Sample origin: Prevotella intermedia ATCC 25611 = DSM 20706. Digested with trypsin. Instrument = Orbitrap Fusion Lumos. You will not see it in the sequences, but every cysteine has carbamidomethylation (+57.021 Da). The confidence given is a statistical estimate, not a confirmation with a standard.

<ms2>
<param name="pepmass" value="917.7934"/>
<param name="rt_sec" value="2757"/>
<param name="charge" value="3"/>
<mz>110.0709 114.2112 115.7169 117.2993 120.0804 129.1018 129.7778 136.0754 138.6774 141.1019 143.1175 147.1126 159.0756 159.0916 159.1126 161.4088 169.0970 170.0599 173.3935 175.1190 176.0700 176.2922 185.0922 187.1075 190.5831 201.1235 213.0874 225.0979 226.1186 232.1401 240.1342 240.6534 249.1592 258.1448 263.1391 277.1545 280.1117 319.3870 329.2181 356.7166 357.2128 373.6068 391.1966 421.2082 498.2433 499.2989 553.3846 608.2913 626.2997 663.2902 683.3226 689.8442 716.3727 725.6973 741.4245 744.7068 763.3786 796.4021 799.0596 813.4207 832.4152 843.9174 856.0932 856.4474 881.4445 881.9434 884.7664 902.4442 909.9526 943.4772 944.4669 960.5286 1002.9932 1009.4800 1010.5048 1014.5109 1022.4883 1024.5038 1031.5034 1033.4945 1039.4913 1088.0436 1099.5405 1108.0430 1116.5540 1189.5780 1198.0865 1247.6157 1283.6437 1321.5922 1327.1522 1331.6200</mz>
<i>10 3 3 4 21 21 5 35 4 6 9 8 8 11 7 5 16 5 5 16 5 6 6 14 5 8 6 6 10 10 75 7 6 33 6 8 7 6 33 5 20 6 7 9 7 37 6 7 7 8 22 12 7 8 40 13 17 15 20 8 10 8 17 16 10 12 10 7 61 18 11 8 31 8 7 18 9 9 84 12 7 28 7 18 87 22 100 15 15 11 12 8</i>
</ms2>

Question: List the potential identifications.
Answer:
- VSAVYGLGWGHVFNHRDDLEPINR: almost certain

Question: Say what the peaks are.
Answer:
y20++ 1198.09
y19++ 1116.55
y17++ 1031.50
b3-H2O 240.13
y15++ 909.95
y6 741.42
y4 499.30
immonium Y 136.08
b3 258.14
a4 329.22
y16++ 1002.99
y18++ 1088.04
y20-NH3++ 1189.58
immonium F 120.08
b4 357.21
y19-NH3++ 1108.04
y12++ 763.38
b2-H2O 169.10
y1 175.12
y7 856.45
y21++ 1247.62
b2 187.11
b16-H2O++ 881.94
y11++ 689.84
immonium W 159.09
y14++ 881.44
immonium H 110.07
y17-H2O++ 1022.49
internal-SAVY 421.21
internal-SA 159.08
a2 159.11
internal-AVYG 391.20
internal-HVFN 498.24
internal-VY 263.14

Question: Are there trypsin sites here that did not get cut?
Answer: n = 1; after R16.

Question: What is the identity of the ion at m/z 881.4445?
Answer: Peak at m/z 881.4445, assigned y14++: the last 14 residues (HVFNHRDDLEPINR), charge 2+.